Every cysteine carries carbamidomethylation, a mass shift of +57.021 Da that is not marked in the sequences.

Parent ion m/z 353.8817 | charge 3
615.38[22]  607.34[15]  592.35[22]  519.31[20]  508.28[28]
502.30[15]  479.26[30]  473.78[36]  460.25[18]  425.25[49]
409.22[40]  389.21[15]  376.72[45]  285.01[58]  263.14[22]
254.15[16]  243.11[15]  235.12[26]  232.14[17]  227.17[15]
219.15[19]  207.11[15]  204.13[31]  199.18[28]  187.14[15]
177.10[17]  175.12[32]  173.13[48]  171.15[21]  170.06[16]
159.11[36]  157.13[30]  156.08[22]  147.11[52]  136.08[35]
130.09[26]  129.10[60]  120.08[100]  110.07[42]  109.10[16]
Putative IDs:
1. IPPHLLNAGK: 99%
Mods: none
Theoretical neutral mass: 1058.6237 Da
Mass error: -0.4 ppm
Bond coverage: 8 of 9
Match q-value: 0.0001
Neutral mass: 1058.623 Da
Peak identities: y1 at 147.11 | y2 at 204.13 | y4 at 389.21 | y5 at 502.30 | y6 at 615.38 | y7²⁺ at 376.72 | y8²⁺ at 425.25 | y9²⁺ at 473.78 | y1-H2O at 129.10 | y1-NH3 at 130.09 | NAG internal at 243.11 | imm(H) at 110.07

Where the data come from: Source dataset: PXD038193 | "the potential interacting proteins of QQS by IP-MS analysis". The sample was sourced from Arabidopsis thaliana. Proteins were subjected to digestion with trypsin. Tandem mass spectra were obtained on LTQ by means of HCD fragmentation.